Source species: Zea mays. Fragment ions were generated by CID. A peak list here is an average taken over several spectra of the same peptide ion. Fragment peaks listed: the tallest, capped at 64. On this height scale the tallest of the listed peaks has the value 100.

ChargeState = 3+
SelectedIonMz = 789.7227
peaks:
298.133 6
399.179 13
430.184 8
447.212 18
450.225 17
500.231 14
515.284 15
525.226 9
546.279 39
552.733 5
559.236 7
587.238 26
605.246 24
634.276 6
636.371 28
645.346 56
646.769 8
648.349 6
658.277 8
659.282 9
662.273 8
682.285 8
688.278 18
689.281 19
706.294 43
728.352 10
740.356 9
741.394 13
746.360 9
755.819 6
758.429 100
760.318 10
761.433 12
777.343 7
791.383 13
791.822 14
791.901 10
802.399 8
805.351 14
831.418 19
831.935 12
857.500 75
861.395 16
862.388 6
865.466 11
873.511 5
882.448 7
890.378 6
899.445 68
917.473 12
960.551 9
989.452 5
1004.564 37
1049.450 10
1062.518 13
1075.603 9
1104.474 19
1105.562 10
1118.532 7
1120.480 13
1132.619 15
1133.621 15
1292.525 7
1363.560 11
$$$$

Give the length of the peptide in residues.
22 residues.

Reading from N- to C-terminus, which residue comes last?
Lysine [K].

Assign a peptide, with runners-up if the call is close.
NEPTYTPSVDMGAFVIVVNADK, secure, 99%

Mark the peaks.
399.179: int PSVD, 430.184: y4-NH3, 447.212: y4, 546.279: y5, 587.238: b5-H2O, 605.246: b5, 645.346: y6, 688.278: b6-H2O, 706.294: b6, 741.394: y7-NH3, 758.429: y7, 831.418: y16²⁺, 857.500: y8, 862.388: a8, 890.378: b8, 989.452: b9, 1004.564: y9, 1062.518: y20²⁺, 1075.603: y10, 1104.474: b10, 1118.532: y21-NH3²⁺, 1132.619: y11, 1133.621: y11 M+1, 1292.525: b12, 1363.560: b13

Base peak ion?
Peak at m/z 758.429, assigned y7: the last 7 residues (IVVNADK), charge 1+.

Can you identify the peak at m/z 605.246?
The peak at m/z 605.246 belongs to b5, i.e. the first 5 residues (NEPTY), charge 1+.

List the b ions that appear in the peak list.
b5, b6, b8, b9, b10, b12 and b13.

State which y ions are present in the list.
y4, y5, y6, y7, y8, y9, y10, y11, y16 and y20.